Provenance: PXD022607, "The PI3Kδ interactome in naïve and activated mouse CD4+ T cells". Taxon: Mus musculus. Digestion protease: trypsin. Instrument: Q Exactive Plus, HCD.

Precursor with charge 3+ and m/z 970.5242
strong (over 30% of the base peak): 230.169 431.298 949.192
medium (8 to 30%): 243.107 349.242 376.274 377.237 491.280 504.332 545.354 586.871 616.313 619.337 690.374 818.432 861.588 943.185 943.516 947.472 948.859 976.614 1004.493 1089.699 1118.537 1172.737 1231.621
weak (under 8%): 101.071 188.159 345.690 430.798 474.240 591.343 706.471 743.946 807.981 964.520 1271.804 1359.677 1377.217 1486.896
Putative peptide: (+229.16)-FNQAQEGNIQNTVM(+15.99)LDK(+229.16)QK(+229.16)
Reliability: near certain, 99%
Mods: a TMT 6/10/11-plex tag on the N-terminus, oxidation on M14, a TMT 6/10/11-plex tag on K17 and a TMT 6/10/11-plex tag on K19 | Molecular formula: C117[13C]12H212N31[15N]3O39S | Theoretical neutral mass: 2908.5685 Da | Error: -6.1 ppm | Share of listed intensity explained: 83% | Bonds covered: 15 of 18 | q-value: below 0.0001 | Species: Mus musculus | Residues the ladder does not order: N11-M14
Labelled peaks: Imm-Q (101.071); tag ion (230.169); NQ internal (243.107); a1 (349.242); y1 (376.274); b1 (377.237); y3²⁺ (431.298); b2 (491.280); y2 (504.332); y5²⁺ (545.354); a3 (591.343); b3 (619.337); b4 (690.374); b5 (818.432); y3 (861.588); b6 (947.472); prec-CH4SO³⁺ (949.192); prec-H2O³⁺ (964.520); y4 (976.614); b7 (1004.493); y5 (1089.699); b8 (1118.537); y6-CH4SO (1172.737); b9 (1231.621); y7-CH4SO (1271.804); b10 (1359.677); y9-CH4SO (1486.896)